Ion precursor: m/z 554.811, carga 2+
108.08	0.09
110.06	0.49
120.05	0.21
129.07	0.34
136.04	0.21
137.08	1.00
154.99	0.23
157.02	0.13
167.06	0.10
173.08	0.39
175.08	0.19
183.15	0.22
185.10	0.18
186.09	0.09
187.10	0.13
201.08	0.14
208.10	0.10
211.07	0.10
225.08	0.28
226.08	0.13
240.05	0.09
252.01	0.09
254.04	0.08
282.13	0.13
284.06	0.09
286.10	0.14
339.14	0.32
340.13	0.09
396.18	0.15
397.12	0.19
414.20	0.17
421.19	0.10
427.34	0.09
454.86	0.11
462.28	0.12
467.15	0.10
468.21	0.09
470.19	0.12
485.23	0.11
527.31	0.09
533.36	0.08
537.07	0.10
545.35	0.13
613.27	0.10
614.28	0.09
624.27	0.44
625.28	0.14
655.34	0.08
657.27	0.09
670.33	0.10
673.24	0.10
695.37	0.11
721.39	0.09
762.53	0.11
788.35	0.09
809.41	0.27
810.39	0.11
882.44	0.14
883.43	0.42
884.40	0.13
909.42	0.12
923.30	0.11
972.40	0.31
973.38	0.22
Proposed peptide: K[+8.0142]YGQPIQMK[+8.0142] (prob. 0.99)
Calculated monoisotopic mass: 1107.6081 Da
Intensity explained: 41%
Bond coverage: 7 of 8
Protein match: Heat shock 70 kDa protein 4L (HSPA4L, O95757)
Precursor neutral mass: 1107.607 Da
Fragment matches:
m/z 154.99: y1+
m/z 286.10: y2+
m/z 414.20: y3+
m/z 527.31: y4+
m/z 624.27: y5+
m/z 809.41: y7+
m/z 972.40: y8+
m/z 485.23: b4+
m/z 695.37: b6+
m/z 137.08: y1-H2O+
m/z 396.18: y3-H2O+
m/z 397.12: y3-NH3+
m/z 282.13: b2-H2O+
m/z 339.14: b3-H2O+
m/z 467.15: b4-H2O+
m/z 136.04: imm(Y)
m/z 625.28: y5+ isotope
m/z 810.39: y7+ isotope
m/z 973.38: y8+ isotope

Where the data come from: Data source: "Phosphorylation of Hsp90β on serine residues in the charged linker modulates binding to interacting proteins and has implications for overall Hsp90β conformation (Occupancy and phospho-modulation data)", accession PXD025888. The sample comes from Homo sapiens. Spectra were acquired on Orbitrap Fusion. MS2 resolution: low (0.5 m/z tolerance).